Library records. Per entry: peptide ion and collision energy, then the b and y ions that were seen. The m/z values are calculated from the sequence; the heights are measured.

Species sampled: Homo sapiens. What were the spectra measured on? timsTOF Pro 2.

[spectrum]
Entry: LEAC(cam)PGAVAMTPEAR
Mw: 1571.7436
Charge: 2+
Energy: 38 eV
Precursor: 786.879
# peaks
472.25  59 = y(4)
474.20  69 = b(4)
573.30  47 = y(5)
699.31  60 = b(7)
704.34  56 = y(6)
775.38  100 = y(7)
798.38  63 = b(8)
869.42  64 = b(9)
874.45  68 = y(8)
1099.56  63 = y(11)
1459.67  35 = y(14)

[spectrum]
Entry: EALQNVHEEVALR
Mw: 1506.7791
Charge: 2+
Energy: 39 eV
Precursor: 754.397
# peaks
359.24  87 = y(3)
458.31  100 = y(4)
556.27  71 = b(5)
655.34  100 = b(6)
716.39  83 = y(6)
792.40  70 = b(7)
853.45  81 = y(7)
952.52  65 = y(8)
1066.56  80 = y(9)

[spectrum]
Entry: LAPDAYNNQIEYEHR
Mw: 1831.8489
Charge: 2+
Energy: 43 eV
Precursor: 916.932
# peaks
312.18  86 = y(2)
441.22  66 = y(3)
468.25  98 = b(5)
604.28  17 = y(4)
631.31  38 = b(6)
733.33  62 = y(5)
745.35  72 = b(7)
846.41  90 = y(6)
859.39  19 = b(8)
974.47  50 = y(7)
1088.51  73 = y(8)
1202.55  15 = y(9)
1365.62  38 = y(10)
1392.64  100 = b(12)
1436.66  34 = y(11)
1551.68  40 = y(12)

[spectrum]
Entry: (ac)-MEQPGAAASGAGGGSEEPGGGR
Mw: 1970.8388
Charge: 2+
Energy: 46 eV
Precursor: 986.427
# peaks
431.16  55 = b(3)
443.24  100 = y(5)
528.21  29 = b(4)
572.28  29 = y(6)
585.23  53 = b(5)
656.27  42 = b(6)
701.32  33 = y(7)
727.31  35 = b(7)
788.35  49 = y(8)
798.35  64 = b(8)
845.37  42 = y(9)
885.38  24 = b(9)
902.40  35 = y(10)
959.42  25 = y(11)
1030.45  36 = y(12)
1070.46  32 = b(12)
1087.48  28 = y(13)
1174.51  26 = y(14)
1245.55  12 = y(15)
1316.58  11 = y(16)
1541.69  28 = y(19)

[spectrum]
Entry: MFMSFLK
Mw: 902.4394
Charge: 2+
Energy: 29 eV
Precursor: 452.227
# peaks
260.20  100 = y(2)
279.12  49 = b(2)
407.27  38 = y(3)
494.30  35 = y(4)
625.34  58 = y(5)
772.41  95 = y(6)

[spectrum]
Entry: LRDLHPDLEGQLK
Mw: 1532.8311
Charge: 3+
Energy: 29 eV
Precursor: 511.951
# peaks
260.20  44 = y(2)
318.18  52 = b(5) 2+
385.22  48 = b(3)
424.22  91 = b(7) 2+
445.28  56 = y(4)
450.25  59 = y(8) 2+
498.30  74 = b(4)
545.29  59 = b(9) 2+
573.80  64 = b(10) 2+
574.32  45 = y(5)
575.32  41 = y(10) 2+
632.83  68 = y(11) 2+
635.36  100 = b(5)
637.83  64 = b(11) 2+
687.40  45 = y(6)
694.37  75 = b(12) 2+
802.43  48 = y(7)
899.48  43 = y(8)
1089.57  59 = b(9)
1146.59  52 = b(10)

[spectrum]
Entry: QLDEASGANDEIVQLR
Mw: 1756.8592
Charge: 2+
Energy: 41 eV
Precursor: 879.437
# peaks
357.18  34 = b(3)
416.26  75 = y(3)
486.22  76 = b(4)
515.33  52 = y(4)
557.26  74 = b(5)
628.41  56 = y(5)
644.29  86 = b(6)
757.46  57 = y(6)
872.48  54 = y(7)
886.39  54 = b(9)
986.53  29 = y(8)
1001.42  23 = b(10)
1057.56  46 = y(9)
1114.59  38 = y(10)
1201.62  33 = y(11)
1243.54  43 = b(12)
1272.65  29 = y(12)
1516.72  100 = y(14)

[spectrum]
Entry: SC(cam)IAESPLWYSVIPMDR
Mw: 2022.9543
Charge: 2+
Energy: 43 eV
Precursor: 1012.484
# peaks
361.15  91 = b(3)
432.19  57 = b(4)
518.24  100 = y(4)
561.23  53 = b(5)
631.32  53 = y(5)
648.27  27 = b(6)
817.42  19 = y(7)
858.40  37 = b(8)
980.49  58 = y(8)
1166.57  48 = y(9)
1376.70  41 = y(11)
1463.74  12 = y(12)

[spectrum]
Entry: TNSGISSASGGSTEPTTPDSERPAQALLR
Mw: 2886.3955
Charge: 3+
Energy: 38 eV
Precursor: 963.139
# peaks
473.24  68 = b(5)
570.83  87 = y(10) 2+
676.87  78 = y(12) 2+
718.34  41 = b(8)
805.37  15 = b(9)
826.44  68 = y(15) 2+
941.49  57 = y(17) 2+
1042.02  76 = y(20) 2+
1085.54  100 = y(21) 2+
1208.09  70 = y(24) 2+
1236.53  36 = b(14)
1264.63  75 = y(25) 2+
1336.66  49 = y(27) 2+
1535.68  75 = b(17)

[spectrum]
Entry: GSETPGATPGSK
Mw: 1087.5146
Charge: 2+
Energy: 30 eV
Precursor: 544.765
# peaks
274.10  89 = b(3)
388.22  100 = y(4)
489.27  85 = y(5)
617.33  14 = y(7)
714.38  46 = y(8)
944.47  32 = y(10)

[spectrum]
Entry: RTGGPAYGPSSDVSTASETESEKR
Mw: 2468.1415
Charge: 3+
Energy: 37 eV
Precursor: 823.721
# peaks
303.21  58 = y(2)
519.29  74 = y(4)
540.29  30 = b(6)
573.76  32 = b(12) 2+
612.79  68 = y(11) 2+
666.81  47 = b(14) 2+
703.35  63 = b(7)
749.38  34 = y(6)
760.37  35 = b(8)
857.43  21 = b(9)
878.42  32 = y(7)
883.91  100 = y(17) 2+
911.42  41 = b(19) 2+
944.46  23 = b(10)
965.44  63 = y(18) 2+
965.45  24 = y(8)
1036.49  47 = y(9)
1137.54  22 = y(10)
1146.52  46 = b(12)